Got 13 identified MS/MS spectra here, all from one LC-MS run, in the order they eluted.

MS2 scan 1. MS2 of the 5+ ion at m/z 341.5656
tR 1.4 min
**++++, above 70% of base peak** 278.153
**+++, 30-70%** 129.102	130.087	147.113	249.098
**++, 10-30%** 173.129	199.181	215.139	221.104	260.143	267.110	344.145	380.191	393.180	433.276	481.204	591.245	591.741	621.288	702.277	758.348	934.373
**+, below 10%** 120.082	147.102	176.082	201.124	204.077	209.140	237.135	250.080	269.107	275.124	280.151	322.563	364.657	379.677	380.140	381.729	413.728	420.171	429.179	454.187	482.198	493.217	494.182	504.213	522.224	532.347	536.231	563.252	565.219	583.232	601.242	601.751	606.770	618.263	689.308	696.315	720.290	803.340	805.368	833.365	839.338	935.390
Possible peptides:
1. IIEHMNAHHVEDMK [high]
PTMs: none | Chemical formula: C72H114N22O22S2 | Cleavages seen: 7 of 13 | Protein: Heme oxygenase HugZ (hugZ, O25087)
Assignments:
ion	m/z
y2	278.153
y1	147.113
y1-18	129.102
y1-17	130.087
int. HVED	481.204
int. IEH	380.191
y3	393.180
y2-18	260.143
y5	621.288
int. VED	344.145
y6	758.348
a2	199.181
y4	522.224
int. HMNA	454.187
y12^3+	493.217
y4-18	504.213
y6^2+	379.677

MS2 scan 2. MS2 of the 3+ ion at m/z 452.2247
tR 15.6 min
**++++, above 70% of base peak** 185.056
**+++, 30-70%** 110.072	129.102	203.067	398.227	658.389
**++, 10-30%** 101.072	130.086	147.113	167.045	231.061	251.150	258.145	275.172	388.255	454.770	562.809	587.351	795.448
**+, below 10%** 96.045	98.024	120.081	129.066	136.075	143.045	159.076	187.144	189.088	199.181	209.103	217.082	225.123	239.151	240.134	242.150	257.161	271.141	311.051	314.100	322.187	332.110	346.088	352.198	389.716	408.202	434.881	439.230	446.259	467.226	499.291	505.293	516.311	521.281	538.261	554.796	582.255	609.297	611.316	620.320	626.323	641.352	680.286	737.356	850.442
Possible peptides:
1. DDDTLHAAQLQK [high]
PTMs: none | Chemical formula: C56H91N17O22 | Cleavages seen: 11 of 11
Assignments:
ion	m/z
y7^2+	398.227
imm H	110.072
y6	658.389
a2	203.067
y1-18	129.102
b2	231.061
y1	147.113
y1-17	130.086
y7	795.448
y10^2+	562.809
y5	587.351
y2-17	258.145
y3	388.255
int. LH	251.150
imm Q	101.072
y2	275.172
y8^2+	454.770
y2-18	257.161
y11^2+	620.320
y9^2+	505.293
int. DTLH	467.226
int. TLH	352.198
y4	516.311
int. HA	209.103
int. QL	242.150
int. DT	217.082
int. HAAQ	408.202
y4-17	499.291
y7-17^2+	389.716
int. DDT-18	314.100
y11-18^2+	611.316
int. AAQ	271.141
int. DT-28	189.088
b3	346.088
int. DDT	332.110
y8-17^2+	446.259
int. LHA	322.187

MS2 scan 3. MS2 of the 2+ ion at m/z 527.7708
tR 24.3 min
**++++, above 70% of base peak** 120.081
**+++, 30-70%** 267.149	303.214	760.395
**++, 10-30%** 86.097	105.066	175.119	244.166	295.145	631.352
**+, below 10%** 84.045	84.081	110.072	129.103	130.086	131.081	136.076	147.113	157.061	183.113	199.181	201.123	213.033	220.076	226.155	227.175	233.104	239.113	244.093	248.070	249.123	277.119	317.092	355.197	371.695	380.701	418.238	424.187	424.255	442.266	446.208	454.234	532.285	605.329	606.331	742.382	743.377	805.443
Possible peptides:
1. FFEVNDKR [high]
PTMs: none | Chemical formula: C48H71N13O14 | Cleavages seen: 7 of 7 | Protein: Small ribosomal subunit protein bS1 (rpsA, P56008)
Assignments:
ion	m/z
imm F	120.081
a2	267.149
y2	303.214
y6	760.395
y5	631.352
b2	295.145
y1	175.119
y4	532.285
y7^2+	454.234
b3	424.187
imm K-17	84.081
int. FE	277.119
y6-18	742.382
y6-18^2+	371.695
y6^2+	380.701
imm E-18	84.045
int. FE-28	249.123
y3	418.238

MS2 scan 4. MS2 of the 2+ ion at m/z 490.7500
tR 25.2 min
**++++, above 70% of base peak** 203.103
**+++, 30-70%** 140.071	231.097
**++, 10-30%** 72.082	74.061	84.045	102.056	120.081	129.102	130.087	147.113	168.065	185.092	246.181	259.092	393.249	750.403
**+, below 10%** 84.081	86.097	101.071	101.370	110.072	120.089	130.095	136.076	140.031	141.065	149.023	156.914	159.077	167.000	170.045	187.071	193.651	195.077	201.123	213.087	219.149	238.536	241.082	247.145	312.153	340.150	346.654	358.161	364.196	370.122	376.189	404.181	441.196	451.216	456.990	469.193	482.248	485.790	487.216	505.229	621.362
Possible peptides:
1. TEEEVFVK [high]
PTMs: none | Chemical formula: C44H69N9O16 | Cleavages seen: 5 of 7 | Protein: Elongation factor G (fusA, P56002)
Assignments:
ion	m/z
a2	203.103
b2	231.097
a1	74.061
y1	147.113
y3	393.249
imm E-18	84.045
y2	246.181
y6	750.403
y1-17	130.087
imm F	120.081
imm V	72.082
int. EE	259.092
y1-18	129.102
imm E	102.056
int. EEV	358.161
int. EE-18	241.082
y5	621.362
imm K-17	84.081
int. EEV-18	340.150
b2-18	213.087
int. EEVF	505.229
int. EVF	376.189
int. VF-28	219.149
int. VF	247.145

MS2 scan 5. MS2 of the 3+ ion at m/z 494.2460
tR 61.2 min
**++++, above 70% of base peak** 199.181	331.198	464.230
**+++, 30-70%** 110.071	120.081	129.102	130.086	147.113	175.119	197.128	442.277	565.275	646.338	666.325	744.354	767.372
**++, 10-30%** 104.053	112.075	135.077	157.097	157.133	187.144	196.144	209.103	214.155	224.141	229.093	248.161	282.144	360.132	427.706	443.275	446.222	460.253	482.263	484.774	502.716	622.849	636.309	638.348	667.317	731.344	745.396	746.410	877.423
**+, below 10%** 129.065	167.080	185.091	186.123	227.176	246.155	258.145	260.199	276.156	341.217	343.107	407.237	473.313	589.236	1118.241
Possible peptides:
1. ILNNMQTTTSMAR [high]
PTMs: none | Chemical formula: C59H105N19O21S2 | Cleavages seen: 8 of 12
Assignments:
ion	m/z
a2	199.181
y4	464.230
y5	565.275
y6	666.325
y7	767.372
y1	175.119
int. NNM	360.132
imm M	104.053
y4-18	446.222
y8-18	877.423
b2	227.176
y2	246.155
b3	341.217

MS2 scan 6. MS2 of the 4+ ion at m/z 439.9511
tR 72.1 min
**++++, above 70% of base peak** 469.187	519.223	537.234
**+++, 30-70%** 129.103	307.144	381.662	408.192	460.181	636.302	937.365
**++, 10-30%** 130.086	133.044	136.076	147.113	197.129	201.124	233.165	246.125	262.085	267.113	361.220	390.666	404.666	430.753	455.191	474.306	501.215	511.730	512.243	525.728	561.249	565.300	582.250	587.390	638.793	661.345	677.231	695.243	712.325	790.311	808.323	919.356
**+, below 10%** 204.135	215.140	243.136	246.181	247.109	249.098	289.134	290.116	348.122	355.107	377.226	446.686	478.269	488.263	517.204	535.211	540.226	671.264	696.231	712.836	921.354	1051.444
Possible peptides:
1. EHMHC(cam)IEIAVETC(cam)K [high]
PTMs: carbamidomethylation on C5 and carbamidomethylation on C13 | Chemical formula: C72H117N21O24S3 | Cleavages seen: 10 of 13 | Protein: 4-hydroxy-tetrahydrodipicolinate synthase (dapA, A0AAE7ANC8)
Assignments:
ion	m/z
b7^2+	469.187
y4	537.234
y4-18	519.223
b7	937.365
y3	408.192
y2	307.144
b7-18^2+	460.181
y5	636.302
y1-18	129.103
y1	147.113
y1-17	130.086
b7-18	919.356
b8^2+	525.728
b6^2+	404.666
int. TC(cam)	262.085
b5	695.243
b5-18	677.231
b6	808.323
imm C(cam)	133.044
b9^2+	561.249
b6-18	790.311
int. IE-28	215.140
y2-17	290.116
y2-18	289.134
b4	535.211
b2-18	249.098
b5^2+	348.122
int. HC(cam)IE	540.226
int. IE	243.136

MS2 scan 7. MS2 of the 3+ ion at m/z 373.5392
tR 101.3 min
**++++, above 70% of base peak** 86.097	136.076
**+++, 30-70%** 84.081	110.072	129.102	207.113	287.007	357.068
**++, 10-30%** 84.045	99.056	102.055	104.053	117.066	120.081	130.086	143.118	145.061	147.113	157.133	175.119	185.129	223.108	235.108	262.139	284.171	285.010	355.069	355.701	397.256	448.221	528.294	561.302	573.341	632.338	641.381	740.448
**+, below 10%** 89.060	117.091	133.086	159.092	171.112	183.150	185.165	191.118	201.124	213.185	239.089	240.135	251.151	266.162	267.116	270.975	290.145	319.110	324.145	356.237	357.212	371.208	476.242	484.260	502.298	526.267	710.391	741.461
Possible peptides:
1. GSYAVLMLHK [high]
PTMs: none | Chemical formula: C51H83N13O13S | Cleavages seen: 7 of 9
Assignments:
ion	m/z
imm L/I	86.097
imm Y	136.076
imm K-17	84.081
y1-18	129.102
imm H	110.072
y1	147.113
y5	641.381
y2	284.171
a2	117.066
y4	528.294
y3	397.256
y1-17	130.086
y6	740.448
imm M	104.053
b2	145.061
y2-18	266.162

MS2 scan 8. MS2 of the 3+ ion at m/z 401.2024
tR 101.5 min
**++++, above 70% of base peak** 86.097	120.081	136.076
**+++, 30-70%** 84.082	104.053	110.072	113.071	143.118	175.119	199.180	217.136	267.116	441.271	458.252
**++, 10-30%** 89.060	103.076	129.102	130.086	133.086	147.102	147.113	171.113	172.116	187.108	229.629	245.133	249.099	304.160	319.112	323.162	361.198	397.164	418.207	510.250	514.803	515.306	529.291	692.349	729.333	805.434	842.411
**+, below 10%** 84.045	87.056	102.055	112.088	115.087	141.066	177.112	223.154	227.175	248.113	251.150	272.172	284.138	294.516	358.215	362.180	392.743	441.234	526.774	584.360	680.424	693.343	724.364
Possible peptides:
1. MQHLYAPWR [high]
PTMs: none | Chemical formula: C56H80N16O12S | Cleavages seen: 6 of 8
Assignments:
ion	m/z
imm L/I	86.097
imm Y	136.076
y3	458.252
y1	175.119
imm H	110.072
imm M	104.053
b3	397.164
y4	529.291
y2	361.198
y3^2+	229.629
y5	692.349
b4	510.250
y6	805.434
imm Q-17	84.045
imm R-17	112.088

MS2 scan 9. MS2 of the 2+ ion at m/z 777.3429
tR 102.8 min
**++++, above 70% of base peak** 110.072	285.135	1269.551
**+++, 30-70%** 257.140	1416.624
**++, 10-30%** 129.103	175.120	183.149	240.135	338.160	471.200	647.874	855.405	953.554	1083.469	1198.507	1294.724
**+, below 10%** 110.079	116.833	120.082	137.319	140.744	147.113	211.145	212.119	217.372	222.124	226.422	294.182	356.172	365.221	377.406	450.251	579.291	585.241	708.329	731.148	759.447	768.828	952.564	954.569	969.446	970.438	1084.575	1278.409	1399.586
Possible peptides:
1. HFADNNFEEFQR [high]
PTMs: none | Chemical formula: C69H92N20O22 | Cleavages seen: 10 of 11 | Protein: Type IV secretion system protein CagE (cagE, Q48252)
Assignments:
ion	m/z
b2	285.135
y10	1269.551
imm H	110.072
a2	257.140
y11	1416.624
y9	1198.507
b3-18	338.160
b4	471.200
y6	855.405
y1	175.120
imm F	120.082
y5	708.329
y3	450.251
precursor-17^2+	768.828
y11-17	1399.586
b3	356.172
y7	969.446
y4	579.291
b5	585.241

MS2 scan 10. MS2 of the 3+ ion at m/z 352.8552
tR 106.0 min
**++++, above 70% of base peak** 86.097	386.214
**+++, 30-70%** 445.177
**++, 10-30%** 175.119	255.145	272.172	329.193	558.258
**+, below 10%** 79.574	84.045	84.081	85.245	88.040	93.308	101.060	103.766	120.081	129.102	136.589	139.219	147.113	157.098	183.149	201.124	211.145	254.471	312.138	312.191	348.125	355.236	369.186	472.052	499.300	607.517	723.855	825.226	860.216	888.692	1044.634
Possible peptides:
1. LPTMDIGGPR [high]
PTMs: none | Chemical formula: C45H77N13O14S | Cleavages seen: 7 of 9
Assignments:
ion	m/z
imm L/I	86.097
y4	386.214
int. PTMD	445.177
b5	558.258
y2	272.172
y1	175.119
y3	329.193
y2-17	255.145
imm D	88.040
a2	183.149
b2	211.145
y5	499.300
b3	312.191
y4-17	369.186
y2^2+	136.589
int. TMD	348.125

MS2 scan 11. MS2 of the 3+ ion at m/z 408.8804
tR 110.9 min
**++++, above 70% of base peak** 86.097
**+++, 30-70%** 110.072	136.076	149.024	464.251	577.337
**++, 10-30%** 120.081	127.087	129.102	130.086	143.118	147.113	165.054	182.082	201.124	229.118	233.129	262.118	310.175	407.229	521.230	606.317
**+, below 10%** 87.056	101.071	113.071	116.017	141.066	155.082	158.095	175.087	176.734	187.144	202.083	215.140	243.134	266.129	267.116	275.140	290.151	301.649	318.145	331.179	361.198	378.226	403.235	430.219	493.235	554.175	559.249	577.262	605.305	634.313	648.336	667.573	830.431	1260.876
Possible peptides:
1. VEFNSAIGPYK [high]
PTMs: none | Chemical formula: C57H85N13O17 | Cleavages seen: 7 of 10 | Protein: NADP-specific glutamate dehydrogenase (gdhA, P55990)
Assignments:
ion	m/z
imm L/I	86.097
y4	464.251
imm Y	136.076
y5	577.337
imm F	120.081
y1-18	129.102
y1	147.113
y3	407.229
b2	229.118
y1-17	130.086
int. GP-28	127.087
a2	201.124
y2	310.175
int. FN	262.118
imm N	87.056
int. GP	155.082
int. NS	202.083
int. GPY	318.145
b5	577.262
b5-18	559.249

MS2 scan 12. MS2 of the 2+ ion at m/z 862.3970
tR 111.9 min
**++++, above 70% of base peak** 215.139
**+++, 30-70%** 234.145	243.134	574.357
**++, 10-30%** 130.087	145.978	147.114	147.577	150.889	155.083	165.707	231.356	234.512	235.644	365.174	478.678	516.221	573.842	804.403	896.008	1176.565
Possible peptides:
1. EILEC(cam)M(ox)QDDLNISK [fairly high]
PTMs: carbamidomethylation on C5 and oxidation on M6 | Chemical formula: C70H118N18O28S2 | Cleavages seen: 4 of 13
Assignments:
ion	m/z
a2	215.139
y2	234.145
y5	574.357
b2	243.134
y1-17	130.087
y1	147.114

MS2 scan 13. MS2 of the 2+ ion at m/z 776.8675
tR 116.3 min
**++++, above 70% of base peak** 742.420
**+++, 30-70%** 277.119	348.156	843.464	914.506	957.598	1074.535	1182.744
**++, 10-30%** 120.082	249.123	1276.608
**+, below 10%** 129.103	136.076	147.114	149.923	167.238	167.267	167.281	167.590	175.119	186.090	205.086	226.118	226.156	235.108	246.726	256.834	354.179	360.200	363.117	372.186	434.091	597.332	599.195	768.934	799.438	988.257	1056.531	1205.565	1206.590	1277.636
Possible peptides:
1. FEAMC(cam)ATPTLANAR [high]
PTMs: carbamidomethylation on C5 | Chemical formula: C65H105N19O21S2 | Cleavages seen: 8 of 13 | Protein: Ribonucleoside-diphosphate reductase subunit alpha (nrdA, P55982)
Assignments:
ion	m/z
y7	742.420
b3	348.156
y9	914.506
y10	1074.535
b2	277.119
y8	843.464
imm F	120.082
a2	249.123
y12	1276.608
int. AMC(cam)	363.117
y11	1205.565
y1	175.119
y10-18	1056.531
y3	360.200

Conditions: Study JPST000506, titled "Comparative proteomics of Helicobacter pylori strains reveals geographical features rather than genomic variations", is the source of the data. The proteins were cleaved with trypsin.